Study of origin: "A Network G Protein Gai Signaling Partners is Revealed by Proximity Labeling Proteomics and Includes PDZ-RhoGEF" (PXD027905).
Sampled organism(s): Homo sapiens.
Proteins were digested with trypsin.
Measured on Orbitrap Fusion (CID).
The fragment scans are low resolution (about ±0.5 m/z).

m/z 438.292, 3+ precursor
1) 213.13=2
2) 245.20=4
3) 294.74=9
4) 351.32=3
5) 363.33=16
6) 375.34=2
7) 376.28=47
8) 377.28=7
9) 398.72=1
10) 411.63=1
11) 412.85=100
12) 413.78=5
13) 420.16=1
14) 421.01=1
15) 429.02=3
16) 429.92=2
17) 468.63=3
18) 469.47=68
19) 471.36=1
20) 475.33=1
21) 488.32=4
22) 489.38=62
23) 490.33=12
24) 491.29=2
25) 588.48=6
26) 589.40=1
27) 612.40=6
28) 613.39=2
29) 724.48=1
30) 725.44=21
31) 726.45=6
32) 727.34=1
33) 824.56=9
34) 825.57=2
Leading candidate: (+229.16)-GVPELVLK(+229.16)
Conf.: 0.99
PTMs: a TMT 6/10/11-plex tag on the N-terminus and a TMT 6/10/11-plex tag on K8
Elemental formula: C56[13C]8H111N11[15N]2O15
Theoretical neutral mass: 1311.8532 Da
Protein match: Integrin alpha-6 (ITGA6, P23229)
Protein positions: 699-706
Protein's organism: Homo sapiens
Order taken from the database: G1-E4
Annotated peaks:
| m/z | ion |
|---|---|
| 245.20 | y2(2+) |
| 294.74 | y3(2+) |
| 351.32 | y4(2+) |
| 363.33 | b5(2+) |
| 376.28 | y1 |
| 377.28 | y1+i |
| 412.85 | b6(2+) |
| 469.47 | b7(2+) |
| 489.38 | y2 |
| 490.33 | y2+i |
| 588.48 | y3 |
| 589.40 | y3+i |
| 612.40 | b4 |
| 613.39 | b4+i |
| 725.44 | b5 |
| 726.45 | b5+i |
| 824.56 | b6 |
| 825.57 | b6+i |